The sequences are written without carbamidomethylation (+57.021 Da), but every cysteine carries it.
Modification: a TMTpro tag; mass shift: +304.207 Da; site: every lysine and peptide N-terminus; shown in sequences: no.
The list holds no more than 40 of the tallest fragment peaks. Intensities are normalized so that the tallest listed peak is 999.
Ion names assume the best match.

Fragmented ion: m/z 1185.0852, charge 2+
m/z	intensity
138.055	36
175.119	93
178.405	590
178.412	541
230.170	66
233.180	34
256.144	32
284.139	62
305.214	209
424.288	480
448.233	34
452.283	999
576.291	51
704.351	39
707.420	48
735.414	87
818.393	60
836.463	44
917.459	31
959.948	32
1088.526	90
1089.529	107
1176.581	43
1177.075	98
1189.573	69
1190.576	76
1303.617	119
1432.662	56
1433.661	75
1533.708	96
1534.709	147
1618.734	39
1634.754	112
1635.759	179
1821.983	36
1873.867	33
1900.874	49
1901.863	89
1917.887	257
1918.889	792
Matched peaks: 175.119 y1 +R | 448.233 y3 +CI | 576.291 y4 +Q | 704.351 y5 +Q | 818.393 y6 +N | 917.459 y7 +V | 1088.526 y9 +GN | 1189.573 y10 +T | 1303.617 y11 +N | 1432.662 y12 +E | 1533.708 y13 +T | 1634.754 y14 +T | 1917.887 y16 +PW | 452.283 b1 +F | 735.414 b3 +PW | 836.463 b4 +T | 1900.874 y16-NH3 | 424.288 a1 | 707.420 a3 | 1176.581 p-NH3^2 | 256.144 internal PW-CO | 284.139 internal PW | 305.214 tag ion | 1089.529 y9 iso1 | 1177.075 p-NH3^2 iso1 | 1190.576 y10 iso1 | 1433.661 y12 iso1 | 1534.709 y13 iso1 | 1635.759 y14 iso1 | 1901.863 y16-NH3 iso1
Shortlist: {"FPWTTENTGNVNQQCIR": "99%"}
Modifications: only the fixed ones
Formula: C96[13C]7H158N28[15N]2O32S
Monoisotopic mass: 2368.1555 Da
Precursor mass error: +0.2 ppm
Intensity explained: 64%
Cleavages seen: 13 of 16
Source protein: cGMP-specific 3',5'-cyclic phosphodiesterase (PDE5A, O76074)
Precursor neutral mass: 2368.156 Da
Order taken from the database: P2-W3, G9-N10, C15-I16

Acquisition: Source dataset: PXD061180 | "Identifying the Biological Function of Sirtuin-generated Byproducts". Taxonomy: Homo sapiens. Sample details: strain: HCT116; material: cell lysate; extract: soluble fraction after 48-58 °C heat gradient; multiplexed treatments: water control, O-acetyl-ADP-ribose, ADP-ribose, nicotinamide, NAD, AMP (1 mM each). The protease used was trypsin. Instrument: Orbitrap Fusion Lumos; fragmentation: HCD.